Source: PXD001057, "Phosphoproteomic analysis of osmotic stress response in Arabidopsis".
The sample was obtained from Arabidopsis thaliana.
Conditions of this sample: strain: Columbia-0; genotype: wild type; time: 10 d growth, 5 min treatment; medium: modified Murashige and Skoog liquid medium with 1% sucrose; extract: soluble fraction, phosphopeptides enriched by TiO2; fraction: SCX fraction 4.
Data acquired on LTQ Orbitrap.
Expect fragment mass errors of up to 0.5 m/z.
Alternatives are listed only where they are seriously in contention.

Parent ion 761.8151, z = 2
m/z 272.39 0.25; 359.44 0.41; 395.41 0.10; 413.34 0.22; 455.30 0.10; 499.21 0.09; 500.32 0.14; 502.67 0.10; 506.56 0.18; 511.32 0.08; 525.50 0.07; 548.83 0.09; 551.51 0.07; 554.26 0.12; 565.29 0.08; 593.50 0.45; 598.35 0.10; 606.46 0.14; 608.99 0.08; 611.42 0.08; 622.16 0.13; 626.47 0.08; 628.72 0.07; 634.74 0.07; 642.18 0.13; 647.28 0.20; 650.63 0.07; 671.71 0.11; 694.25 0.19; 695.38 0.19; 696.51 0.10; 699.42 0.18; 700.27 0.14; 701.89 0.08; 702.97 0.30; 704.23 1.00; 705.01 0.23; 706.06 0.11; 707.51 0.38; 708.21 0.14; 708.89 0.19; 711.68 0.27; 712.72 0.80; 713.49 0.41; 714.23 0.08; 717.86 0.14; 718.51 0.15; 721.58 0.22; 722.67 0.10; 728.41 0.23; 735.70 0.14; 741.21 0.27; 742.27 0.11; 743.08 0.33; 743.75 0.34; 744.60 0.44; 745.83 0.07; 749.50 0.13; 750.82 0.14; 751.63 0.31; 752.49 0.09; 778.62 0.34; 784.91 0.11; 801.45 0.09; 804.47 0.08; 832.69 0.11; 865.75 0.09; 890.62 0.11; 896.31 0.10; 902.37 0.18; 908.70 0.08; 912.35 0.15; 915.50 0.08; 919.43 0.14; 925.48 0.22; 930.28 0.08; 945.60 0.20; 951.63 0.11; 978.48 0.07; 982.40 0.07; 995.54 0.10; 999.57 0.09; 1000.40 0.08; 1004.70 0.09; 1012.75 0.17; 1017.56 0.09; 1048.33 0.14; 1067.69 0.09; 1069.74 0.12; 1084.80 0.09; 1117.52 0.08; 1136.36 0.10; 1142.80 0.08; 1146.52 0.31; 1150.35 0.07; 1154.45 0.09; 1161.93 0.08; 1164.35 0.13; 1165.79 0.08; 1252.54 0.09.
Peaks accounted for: y2+ = 272.39, y3+ = 359.44, b4-H3PO4+ = 413.34, b5-H3PO4+ = 500.32, y4+ = 506.56, b4+ = 511.32, y5+ = 593.50, b5+ = 598.35, y6+ = 707.51, precursor-H3PO4++ = 712.72, b7-H3PO4+ = 718.51, y7+ = 778.62, y8-NH3+ = 908.70, b9-H2O+ = 999.57, y9+ = 1012.75, b9+ = 1017.56, b10-H2O+ = 1146.52
Top hit: S(+79.97)VDESFANSFSPR
Posterior probability: 98%
Calculated mass: 1521.6137 Da | Error: +1.3 ppm | Explained intensity: 26% | Bond coverage: 8 of 12 | Measured neutral mass: 1521.616 Da